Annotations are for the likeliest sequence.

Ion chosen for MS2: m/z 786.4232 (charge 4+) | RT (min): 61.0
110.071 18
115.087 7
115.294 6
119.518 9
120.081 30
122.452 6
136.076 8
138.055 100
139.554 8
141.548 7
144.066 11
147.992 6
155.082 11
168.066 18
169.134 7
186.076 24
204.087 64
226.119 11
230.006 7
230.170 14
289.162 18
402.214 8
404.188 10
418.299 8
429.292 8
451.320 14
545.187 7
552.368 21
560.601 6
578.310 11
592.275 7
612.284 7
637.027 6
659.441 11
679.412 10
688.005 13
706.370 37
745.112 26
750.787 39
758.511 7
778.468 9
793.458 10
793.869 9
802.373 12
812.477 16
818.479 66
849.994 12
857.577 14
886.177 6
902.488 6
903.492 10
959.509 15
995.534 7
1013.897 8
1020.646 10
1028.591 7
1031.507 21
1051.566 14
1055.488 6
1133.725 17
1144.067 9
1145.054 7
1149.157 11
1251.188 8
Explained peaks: y1 at 451.32, y2 at 552.37, b1 at 418.30, b3 at 659.44, b4 at 758.51, b5 at 857.58, b6 at 1020.65, b7 at 1133.73, b9^2+ at 679.41, b11^2+ at 793.46, b12^2+ at 849.99, HexNAc fragment oxonium at 138.06, HexNAc fragment oxonium at 144.07, HexNAc-2H2O oxonium at 168.07, HexNAc-H2O oxonium at 186.08, HexNAc oxonium at 204.09, Y0^3+ at 750.79, Y1^3+ at 818.48, Y2^3+ at 886.18, immonium H at 110.07, immonium Y at 136.08
Plausible peptides:
* [TMTpro]-LLQVVYLHSNN[Glycan:HexNAc2Hex3]ITK[TMTpro] (prob. 0.90)
Chemical formula: C125[13C]14H230N24[15N]4O52 | Monoisotopic mass: 3141.6565 Da | Error: +2.3 ppm | Backbone bonds with an ion: 10 of 13 | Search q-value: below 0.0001 | Precursor neutral mass: 3141.664 Da

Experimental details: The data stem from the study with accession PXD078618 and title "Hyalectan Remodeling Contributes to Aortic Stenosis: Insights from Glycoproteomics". Species sampled: Homo sapiens. Glycoproteomic profiling of human aortic valve leaflets to study extracellular matrix and proteoglycan (hyalectan) remodeling in calcific aortic valve disease. Control valves from transplant donors were compared with noncalcified and calcified regions of diseased valves, multiplexed by TMTpro labelling with a pooled reference channel. Recorded for this sample: material: aortic valve leaflet; extract: guanidine HCl extract, glycopeptide enriched (HILIC-Z); multiplexed groups: control valve, noncalcified and calcified regions of diseased valve, pooled reference. Digestion enzyme: trypsin. For these measurements the instrument was Orbitrap Ascend and fragmentation was done by HCD.